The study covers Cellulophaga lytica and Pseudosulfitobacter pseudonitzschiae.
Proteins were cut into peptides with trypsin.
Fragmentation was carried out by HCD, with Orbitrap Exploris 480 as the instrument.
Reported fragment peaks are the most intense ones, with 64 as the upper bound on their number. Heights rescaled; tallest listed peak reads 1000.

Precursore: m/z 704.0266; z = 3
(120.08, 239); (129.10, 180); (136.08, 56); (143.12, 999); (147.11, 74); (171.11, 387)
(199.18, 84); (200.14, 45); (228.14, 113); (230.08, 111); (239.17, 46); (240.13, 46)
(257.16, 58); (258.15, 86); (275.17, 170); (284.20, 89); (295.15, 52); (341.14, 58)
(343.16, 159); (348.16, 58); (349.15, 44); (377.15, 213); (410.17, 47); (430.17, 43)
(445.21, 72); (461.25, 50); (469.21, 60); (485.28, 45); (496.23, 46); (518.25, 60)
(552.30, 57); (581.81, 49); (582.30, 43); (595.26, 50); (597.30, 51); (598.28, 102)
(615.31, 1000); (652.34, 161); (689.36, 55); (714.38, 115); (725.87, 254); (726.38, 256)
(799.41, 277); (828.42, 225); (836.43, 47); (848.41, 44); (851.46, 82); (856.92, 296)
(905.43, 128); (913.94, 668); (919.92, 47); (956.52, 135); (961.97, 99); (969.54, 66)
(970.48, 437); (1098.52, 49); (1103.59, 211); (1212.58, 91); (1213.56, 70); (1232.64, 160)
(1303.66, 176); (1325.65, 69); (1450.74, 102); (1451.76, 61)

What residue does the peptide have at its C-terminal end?
K = lysine.

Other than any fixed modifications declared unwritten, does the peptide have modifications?
None to report.

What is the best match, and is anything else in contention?
GLLNDFFAEFKNVPNEQK
Estimated confidence: 0.99

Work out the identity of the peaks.
615.31 y5
143.12 a2
913.94 y15++
970.48 y16++
171.11 b2
856.92 y14++
799.41 y13++
726.38 y12++ 13C
725.87 y12++
120.08 imm(F)
828.42 y7
377.15 int(NDF)
1103.59 y9
129.10 y1-H2O
1303.66 y11
275.17 y2
652.34 y11++
1232.64 y10
343.16 int(LND)
956.52 y8
905.43 y15-NH3++
714.38 y6
228.14 int(LN)
230.08 int(ND)
598.28 y5-NH3
1450.74 y12
961.97 y16-NH3++
284.20 b3
258.15 y2-NH3
147.11 y1
469.21 int(PNEQ)
518.25 y4
257.16 y2-H2O
341.14 int(PNE)
348.16 int(FAE)
552.30 y9++
295.15 int(FF)
597.30 y5-H2O
410.17 int(DFF)
200.14 int(LN-CO)
848.41 y14-NH3++

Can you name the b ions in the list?
b2 and b3.

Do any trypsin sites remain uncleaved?
The count is 1, after K11.

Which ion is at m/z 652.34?
That's y11++ at m/z 652.34, in other words the last 11 residues (AEFKNVPNEQK), charge 2+.

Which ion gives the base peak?
The ion observed at m/z 615.31 is y5. It represents the last 5 residues (PNEQK), charge 1+.